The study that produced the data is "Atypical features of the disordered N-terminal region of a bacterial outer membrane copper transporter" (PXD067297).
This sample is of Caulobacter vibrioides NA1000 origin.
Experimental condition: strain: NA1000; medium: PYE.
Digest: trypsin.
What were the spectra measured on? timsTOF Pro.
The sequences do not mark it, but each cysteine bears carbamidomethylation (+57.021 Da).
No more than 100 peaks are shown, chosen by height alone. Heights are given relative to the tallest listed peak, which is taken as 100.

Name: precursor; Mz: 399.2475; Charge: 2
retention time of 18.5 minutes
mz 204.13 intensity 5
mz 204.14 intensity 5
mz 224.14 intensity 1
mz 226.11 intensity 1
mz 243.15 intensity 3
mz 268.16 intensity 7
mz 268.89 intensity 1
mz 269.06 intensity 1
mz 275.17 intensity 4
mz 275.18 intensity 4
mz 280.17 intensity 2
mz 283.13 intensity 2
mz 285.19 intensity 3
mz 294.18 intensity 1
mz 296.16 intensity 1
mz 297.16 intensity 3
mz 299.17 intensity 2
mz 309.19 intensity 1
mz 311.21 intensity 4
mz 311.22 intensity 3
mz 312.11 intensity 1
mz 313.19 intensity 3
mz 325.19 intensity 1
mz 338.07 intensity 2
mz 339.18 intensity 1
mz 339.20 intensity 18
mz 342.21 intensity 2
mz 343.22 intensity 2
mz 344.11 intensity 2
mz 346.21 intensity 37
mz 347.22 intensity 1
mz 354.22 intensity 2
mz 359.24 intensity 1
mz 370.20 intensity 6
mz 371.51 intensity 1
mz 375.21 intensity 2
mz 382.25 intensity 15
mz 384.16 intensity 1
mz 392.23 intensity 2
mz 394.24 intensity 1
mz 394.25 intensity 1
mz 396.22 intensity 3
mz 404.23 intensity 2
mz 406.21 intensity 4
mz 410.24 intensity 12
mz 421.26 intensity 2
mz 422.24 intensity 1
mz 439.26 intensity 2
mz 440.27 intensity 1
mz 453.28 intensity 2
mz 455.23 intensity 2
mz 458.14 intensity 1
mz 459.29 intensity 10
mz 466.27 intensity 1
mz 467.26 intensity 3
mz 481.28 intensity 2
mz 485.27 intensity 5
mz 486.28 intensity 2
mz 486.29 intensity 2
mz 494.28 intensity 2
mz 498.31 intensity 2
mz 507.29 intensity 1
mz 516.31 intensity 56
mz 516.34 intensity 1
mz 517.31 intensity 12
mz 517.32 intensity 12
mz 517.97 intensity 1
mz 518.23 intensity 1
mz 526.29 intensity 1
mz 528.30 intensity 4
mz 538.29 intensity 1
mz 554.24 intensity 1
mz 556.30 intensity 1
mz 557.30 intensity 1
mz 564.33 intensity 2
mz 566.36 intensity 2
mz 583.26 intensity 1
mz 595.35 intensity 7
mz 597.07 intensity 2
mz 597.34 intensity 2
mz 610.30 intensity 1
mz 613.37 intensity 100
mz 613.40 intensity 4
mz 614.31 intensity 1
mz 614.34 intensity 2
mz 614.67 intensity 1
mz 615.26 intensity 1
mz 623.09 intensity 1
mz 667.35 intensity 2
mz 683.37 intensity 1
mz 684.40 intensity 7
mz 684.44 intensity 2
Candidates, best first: {"LAPGLAAGK": "99%"}
Precursor error: -0.3 ppm | Cleavages seen: 7 of 8 | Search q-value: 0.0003 | Source protein: Cell division protein FtsN (ftsN, B8GX61) | Position in protein: 213-221 | Observed mass: 796.480 Da
Peak labels: 613.37: y_7, 516.31: y_6, 346.21: y_4, 339.20: b_4, 410.24: internal PGLAA, 517.32: y_6 13C, 459.29: y_5, 684.40: y_8, 204.13: y_2, 311.21: a_4, 275.17: y_3, 467.26: internal PGLAAG, 313.19: internal GLAA